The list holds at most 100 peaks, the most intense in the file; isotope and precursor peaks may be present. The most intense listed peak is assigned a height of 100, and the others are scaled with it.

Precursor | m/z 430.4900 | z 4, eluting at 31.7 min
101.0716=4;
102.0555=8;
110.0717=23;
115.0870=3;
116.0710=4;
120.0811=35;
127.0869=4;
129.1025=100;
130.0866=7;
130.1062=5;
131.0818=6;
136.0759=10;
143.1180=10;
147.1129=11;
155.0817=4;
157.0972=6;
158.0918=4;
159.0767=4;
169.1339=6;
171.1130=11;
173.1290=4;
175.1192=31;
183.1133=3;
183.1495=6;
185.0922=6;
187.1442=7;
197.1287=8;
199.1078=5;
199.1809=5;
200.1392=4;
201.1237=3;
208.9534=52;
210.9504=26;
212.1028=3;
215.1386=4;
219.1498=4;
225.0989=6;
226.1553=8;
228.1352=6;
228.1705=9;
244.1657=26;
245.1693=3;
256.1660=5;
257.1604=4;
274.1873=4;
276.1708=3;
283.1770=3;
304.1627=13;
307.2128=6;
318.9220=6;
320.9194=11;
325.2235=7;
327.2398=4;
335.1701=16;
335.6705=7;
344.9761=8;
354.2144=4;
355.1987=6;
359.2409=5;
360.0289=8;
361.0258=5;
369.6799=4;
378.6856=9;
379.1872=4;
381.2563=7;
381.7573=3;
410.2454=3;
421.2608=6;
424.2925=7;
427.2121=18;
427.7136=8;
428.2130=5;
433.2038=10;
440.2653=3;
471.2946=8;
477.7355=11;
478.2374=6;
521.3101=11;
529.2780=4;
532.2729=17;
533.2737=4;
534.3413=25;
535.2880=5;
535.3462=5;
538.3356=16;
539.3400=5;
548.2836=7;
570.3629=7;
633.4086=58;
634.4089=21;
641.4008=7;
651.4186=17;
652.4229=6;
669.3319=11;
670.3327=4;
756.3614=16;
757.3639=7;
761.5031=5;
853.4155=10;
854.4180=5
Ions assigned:
175.1192 y1
304.1627 y2
433.2038 y3
532.2729 y4
669.3319 y5
335.1701 y5(2+)
756.3614 y6
378.6856 y6(2+)
853.4155 y7
427.2121 y7(2+)
477.7355 y8(2+)
226.1553 b2
325.2235 b3
424.2925 b4
538.3356 b5
651.4186 b6
158.0918 y1-17
369.6799 y6-18(2+)
307.2128 b3-18
521.3101 b5-17
633.4086 b6-18
102.0555 E immonium
110.0717 H immonium
335.6705 y5(2+)+i
379.1872 y6(2+)+i
427.7136 y7(2+)+i
428.2130 y7(2+)+2i
478.2374 y8(2+)+i
533.2737 y4+i
539.3400 b5+i
634.4089 b6-18+i
652.4229 b6+i
670.3327 y5+i
757.3639 y6+i
854.4180 y7+i
Match: KPVVNIITPSHVEER at M+1 - probable
Modified residues: none | Calculated mass: 1716.9523 Da | Explained intensity: 41% | Backbone bonds with an ion: 13 of 14 | Source protein: Kynureninase (KYNU, Q16719) | Residues: 385-399 | Species: Homo sapiens | Residues the ladder does not order: K1-P2

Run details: Sampled organism(s): Homo sapiens. Sample conditions: material: peripheral blood mononuclear cells; treatment: untreated control; extract: cytoplasmic proteins; method: LC-MS/MS, Q Exactive. Digestion was done with trypsin. Fragmentation = HCD.